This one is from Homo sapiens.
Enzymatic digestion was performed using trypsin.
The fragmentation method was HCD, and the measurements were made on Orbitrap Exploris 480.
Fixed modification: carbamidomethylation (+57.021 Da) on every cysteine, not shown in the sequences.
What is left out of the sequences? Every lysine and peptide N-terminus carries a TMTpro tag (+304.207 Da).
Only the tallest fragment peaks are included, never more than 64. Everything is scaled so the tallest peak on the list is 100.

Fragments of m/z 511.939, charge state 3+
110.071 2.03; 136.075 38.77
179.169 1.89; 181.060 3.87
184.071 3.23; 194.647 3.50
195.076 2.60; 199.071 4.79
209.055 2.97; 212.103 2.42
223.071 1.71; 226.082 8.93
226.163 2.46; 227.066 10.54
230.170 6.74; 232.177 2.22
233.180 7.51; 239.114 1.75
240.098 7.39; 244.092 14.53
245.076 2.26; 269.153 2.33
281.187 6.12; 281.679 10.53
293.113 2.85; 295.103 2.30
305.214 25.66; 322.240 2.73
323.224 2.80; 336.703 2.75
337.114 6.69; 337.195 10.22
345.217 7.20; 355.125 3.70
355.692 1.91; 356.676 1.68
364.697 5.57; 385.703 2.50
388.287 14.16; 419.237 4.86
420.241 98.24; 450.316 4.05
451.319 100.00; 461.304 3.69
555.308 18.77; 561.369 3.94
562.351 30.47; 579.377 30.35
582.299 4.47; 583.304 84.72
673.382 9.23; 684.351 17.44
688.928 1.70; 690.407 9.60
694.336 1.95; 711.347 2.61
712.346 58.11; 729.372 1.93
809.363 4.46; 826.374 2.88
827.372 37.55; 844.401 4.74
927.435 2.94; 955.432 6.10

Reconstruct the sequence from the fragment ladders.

The precursor at m/z 511.939, charge 3+, has a neutral mass of 1532.795 Da.

b series, reading in from the N-terminus, initial value a proton (1.007):
b1 420.241: +419.234 = D with the terminal +304.21
b2 583.304: +163.063 = Y
b3 712.346: +129.042 = E
b4 827.372: +115.026 = D
b5 955.432: +128.060 = Q
Gap from the last b ion to MH+ - H2O: 560.36 = a gap that may be K(+304.21) + Q (this step gives no order)

So far the sequence reads DYEDQ{560.36}, with masses in place of the unread parts.

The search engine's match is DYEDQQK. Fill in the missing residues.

560.36 = QK[+304.2071] (calculated 560.361)
Its calculated mass is 1532.797 Da, and the precursor gives 1532.795.

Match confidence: 0.99
Fragment assignments: 136.075 = immonium Y, 226.163 = y1²⁺, 227.066 = internal-ED-H2O, 244.092 = internal-DQ, 245.076 = internal-ED, 281.679 = y2-NH3²⁺, 293.113 = internal-YE, 305.214 = tag ion, 420.241 = b1, 451.319 = y1, 555.308 = a2, 561.369 = y2-H2O, 562.351 = y2-NH3, 579.377 = y2, 583.304 = b2, 684.351 = a3, 690.407 = y3-NH3, 694.336 = b3-H2O, 712.346 = b3, 809.363 = b4-H2O, 827.372 = b4, 927.435 = a5, 955.432 = b5